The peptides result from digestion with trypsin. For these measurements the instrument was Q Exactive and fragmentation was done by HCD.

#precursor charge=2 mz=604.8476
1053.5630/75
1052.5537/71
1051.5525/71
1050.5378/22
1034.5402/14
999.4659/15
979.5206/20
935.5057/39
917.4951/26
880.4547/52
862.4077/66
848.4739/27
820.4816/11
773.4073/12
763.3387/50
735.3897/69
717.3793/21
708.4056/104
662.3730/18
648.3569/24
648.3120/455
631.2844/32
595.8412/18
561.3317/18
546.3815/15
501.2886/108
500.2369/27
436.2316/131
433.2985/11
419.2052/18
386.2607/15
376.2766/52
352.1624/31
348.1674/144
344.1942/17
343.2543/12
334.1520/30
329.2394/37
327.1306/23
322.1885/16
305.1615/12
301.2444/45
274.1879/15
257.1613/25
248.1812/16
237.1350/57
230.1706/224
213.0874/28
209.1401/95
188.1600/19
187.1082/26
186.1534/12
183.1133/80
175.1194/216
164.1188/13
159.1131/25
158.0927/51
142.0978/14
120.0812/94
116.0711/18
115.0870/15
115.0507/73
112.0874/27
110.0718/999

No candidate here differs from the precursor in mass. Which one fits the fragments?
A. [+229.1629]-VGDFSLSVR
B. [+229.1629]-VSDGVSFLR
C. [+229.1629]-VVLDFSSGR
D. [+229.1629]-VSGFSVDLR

Answer: A, [+229.1629]-VGDFSLSVR.

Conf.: secure, 99%
Fragment matches: 230.1706 -> whole tag; 175.1194 -> y1; 501.2886 -> b3; 708.4056 -> y6; 120.0812 -> imm(F); 735.3897 -> b5; 880.4547 -> y8; 158.0927 -> y1-17; 301.2444 -> a1; 935.5057 -> b7; 329.2394 -> b1; 848.4739 -> b6; 112.0874 -> imm(R-17); 917.4951 -> b7-18; 257.1613 -> y2-17; 648.3569 -> b4; 717.3793 -> b5-18; 561.3317 -> y5; 595.8412 -> parent-18^2+; 344.1942 -> y3-17; 386.2607 -> b2; 274.1879 -> y2; 820.4816 -> a6